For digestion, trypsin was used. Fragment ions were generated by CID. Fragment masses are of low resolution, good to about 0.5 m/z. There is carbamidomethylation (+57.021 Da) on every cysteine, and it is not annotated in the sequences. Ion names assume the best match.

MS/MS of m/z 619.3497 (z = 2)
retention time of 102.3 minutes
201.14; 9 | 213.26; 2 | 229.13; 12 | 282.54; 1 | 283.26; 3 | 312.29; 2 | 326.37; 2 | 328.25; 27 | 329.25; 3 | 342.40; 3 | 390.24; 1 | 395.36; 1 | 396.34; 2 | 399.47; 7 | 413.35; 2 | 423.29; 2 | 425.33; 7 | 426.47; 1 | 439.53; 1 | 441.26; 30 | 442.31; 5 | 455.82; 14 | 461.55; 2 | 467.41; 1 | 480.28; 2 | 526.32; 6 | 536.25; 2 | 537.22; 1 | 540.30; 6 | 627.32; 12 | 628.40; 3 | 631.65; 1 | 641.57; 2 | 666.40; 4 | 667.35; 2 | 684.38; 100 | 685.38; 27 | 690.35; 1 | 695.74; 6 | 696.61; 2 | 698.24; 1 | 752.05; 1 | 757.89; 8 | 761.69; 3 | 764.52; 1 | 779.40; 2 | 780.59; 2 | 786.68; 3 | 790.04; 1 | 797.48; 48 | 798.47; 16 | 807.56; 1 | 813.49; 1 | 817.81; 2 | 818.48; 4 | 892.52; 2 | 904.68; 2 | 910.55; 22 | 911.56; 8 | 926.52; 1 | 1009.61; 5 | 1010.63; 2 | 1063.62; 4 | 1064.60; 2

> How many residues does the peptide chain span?
It has 11 residues.

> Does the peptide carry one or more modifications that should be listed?
No.

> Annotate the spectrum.
312.29: y2 +HR
425.33: y3 +L
540.30: y4 +D
627.32: y5 +S
684.38: y6 +G
797.48: y7 +L
399.47: y7(2+)
910.55: y8 +L
455.82: y8(2+)
1009.61: y9 +V
229.13: b2 +DI
328.25: b3 +V
441.26: b4 +L
813.49: b8
1063.62: b10 +LH
666.40: y6-H2O
779.40: y7-H2O
201.14: a2
526.32: a5
426.47: y3 isotope
442.31: b4 isotope
628.40: y5 isotope
685.38: y6 isotope
798.47: y7 isotope
911.56: y8 isotope
1010.63: y9 isotope
1064.60: b10 isotope

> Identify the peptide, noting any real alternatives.
DIVLLGSDLHR
Confidence: 99%